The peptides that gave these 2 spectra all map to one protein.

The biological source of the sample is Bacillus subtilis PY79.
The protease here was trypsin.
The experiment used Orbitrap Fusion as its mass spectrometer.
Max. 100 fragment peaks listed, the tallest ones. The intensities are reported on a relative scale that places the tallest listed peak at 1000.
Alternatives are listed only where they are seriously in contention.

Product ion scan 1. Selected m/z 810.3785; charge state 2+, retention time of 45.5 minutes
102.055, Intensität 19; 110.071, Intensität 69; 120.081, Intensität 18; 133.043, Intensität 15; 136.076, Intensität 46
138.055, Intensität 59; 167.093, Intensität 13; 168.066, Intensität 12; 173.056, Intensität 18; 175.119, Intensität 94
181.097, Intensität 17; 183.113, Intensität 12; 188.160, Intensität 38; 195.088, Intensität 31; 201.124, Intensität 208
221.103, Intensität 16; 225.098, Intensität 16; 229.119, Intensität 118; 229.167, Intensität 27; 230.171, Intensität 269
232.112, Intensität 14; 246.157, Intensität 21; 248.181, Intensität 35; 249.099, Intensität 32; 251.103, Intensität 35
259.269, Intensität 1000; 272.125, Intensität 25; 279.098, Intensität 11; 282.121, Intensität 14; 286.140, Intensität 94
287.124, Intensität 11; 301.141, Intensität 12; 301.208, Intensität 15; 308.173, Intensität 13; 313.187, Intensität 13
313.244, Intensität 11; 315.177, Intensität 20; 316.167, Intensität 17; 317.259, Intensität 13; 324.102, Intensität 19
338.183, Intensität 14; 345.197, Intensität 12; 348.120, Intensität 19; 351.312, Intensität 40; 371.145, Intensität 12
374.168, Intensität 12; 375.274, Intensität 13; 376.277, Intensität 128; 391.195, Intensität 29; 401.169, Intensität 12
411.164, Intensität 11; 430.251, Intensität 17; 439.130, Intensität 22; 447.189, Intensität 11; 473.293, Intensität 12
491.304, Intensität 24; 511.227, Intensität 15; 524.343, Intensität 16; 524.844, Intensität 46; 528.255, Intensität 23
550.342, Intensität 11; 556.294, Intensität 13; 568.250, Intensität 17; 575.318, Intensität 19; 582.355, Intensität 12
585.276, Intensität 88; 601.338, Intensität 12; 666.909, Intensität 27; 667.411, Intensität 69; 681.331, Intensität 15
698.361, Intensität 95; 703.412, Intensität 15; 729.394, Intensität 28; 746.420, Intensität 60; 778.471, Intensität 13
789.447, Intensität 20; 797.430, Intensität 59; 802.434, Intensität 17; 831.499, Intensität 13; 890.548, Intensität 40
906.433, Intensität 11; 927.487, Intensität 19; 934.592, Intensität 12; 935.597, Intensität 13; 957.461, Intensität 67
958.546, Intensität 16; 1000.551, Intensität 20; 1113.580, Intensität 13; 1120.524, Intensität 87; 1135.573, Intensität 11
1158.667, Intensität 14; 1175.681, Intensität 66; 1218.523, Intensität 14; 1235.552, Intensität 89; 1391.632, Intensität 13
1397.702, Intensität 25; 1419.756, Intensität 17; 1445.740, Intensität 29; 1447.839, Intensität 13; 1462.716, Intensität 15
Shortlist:
1. DLGVDYC(+57.02)VIGHSER, very strong
Assignments: 102.055 [E immonium], 110.071 [H immonium], 133.043 [C(cam) immonium], 136.076 [Y immonium], 175.119 [y1+], 201.124 [a2+], 229.119 [b2+], 272.125 [GVD internal], 282.121 [GHS internal], 286.140 [b3+], 308.173 [IGH internal], 374.168 [y3-NH3+], 391.195 [y3+], 411.164 [GHSE internal], 439.130 [DYC(+57.02) internal], 511.227 [y4-NH3+], 528.255 [y4+], 568.250 [y5-NH3+], 585.276 [y5+], 681.331 [y6-NH3+], 698.361 [y6+], 797.430 [y7+], 957.461 [y8+], 1120.524 [y9+], 1218.523 [y10-NH3+], 1235.552 [y10+], 1391.632 [y12+]

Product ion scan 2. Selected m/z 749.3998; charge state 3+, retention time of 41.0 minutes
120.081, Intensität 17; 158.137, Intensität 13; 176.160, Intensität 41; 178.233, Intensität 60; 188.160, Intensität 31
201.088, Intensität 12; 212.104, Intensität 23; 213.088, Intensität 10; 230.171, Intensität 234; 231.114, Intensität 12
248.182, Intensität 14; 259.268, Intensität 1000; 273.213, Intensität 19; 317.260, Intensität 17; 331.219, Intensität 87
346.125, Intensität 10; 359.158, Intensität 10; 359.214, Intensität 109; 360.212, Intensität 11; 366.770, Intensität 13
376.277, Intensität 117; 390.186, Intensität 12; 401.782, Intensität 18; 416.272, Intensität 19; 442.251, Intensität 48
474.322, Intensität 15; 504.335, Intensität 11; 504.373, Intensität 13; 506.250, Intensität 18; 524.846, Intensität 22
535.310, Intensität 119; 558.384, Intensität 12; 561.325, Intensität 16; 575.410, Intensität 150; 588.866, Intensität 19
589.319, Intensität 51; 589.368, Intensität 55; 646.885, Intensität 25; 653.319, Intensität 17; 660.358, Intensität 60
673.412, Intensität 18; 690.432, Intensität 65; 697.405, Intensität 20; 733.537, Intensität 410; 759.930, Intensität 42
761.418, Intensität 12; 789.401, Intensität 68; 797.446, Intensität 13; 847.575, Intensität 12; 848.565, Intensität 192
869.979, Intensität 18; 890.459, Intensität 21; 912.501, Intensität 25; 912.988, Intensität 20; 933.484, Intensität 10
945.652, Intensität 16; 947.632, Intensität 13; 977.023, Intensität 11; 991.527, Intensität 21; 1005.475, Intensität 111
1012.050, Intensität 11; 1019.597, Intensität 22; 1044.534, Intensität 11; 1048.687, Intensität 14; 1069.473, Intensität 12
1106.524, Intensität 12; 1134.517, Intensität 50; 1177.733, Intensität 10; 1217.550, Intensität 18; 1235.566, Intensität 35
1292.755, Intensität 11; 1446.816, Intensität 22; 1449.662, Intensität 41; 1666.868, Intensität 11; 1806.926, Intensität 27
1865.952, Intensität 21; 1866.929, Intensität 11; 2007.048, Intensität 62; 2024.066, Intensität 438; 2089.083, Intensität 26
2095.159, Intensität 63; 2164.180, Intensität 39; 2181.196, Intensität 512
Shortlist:
1. (+229.16)-EM(+15.99)FAETDETVN(+0.98)K(+229.16)K(+229.16), very strong
Assignments: 120.081 [F immonium], 230.171 [tag ion], 331.219 [a1+], 346.125 [ETD internal], 359.214 [b1+], 376.277 [y1+], 416.272 [y3-NH3++], 442.251 [b2-CH4SO+], 474.322 [y4++], 506.250 [b2+], 524.846 [y5++], 589.319 [b3-CH4SO+], 589.368 [y6++], 646.885 [y7++], 653.319 [b3+], 660.358 [b4-CH4SO+], 673.412 [TVN(+0.98)K(+229.16) internal], 697.405 [y8++], 733.537 [y2+], 789.401 [b5-CH4SO+], 797.446 [y10++], 848.565 [y3+], 947.632 [y4+], 1005.475 [b7-CH4SO+], 1048.687 [y5+], 1069.473 [b7+], 1134.517 [b8-CH4SO+], 1177.733 [y6+], 1235.566 [b9-CH4SO+], 1292.755 [y7+], 1449.662 [b11-CH4SO+], 1806.926 [b12-CH4SO+]

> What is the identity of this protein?
Triosephosphate isomerase (tpiA, P27876).

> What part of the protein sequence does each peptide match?
DLGVDYCVIGHSER (85-98), EMFAETDETVNKK (100-112).

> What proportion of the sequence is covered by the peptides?
Residues covered: 27; residues in the protein: 253; coverage: 11%.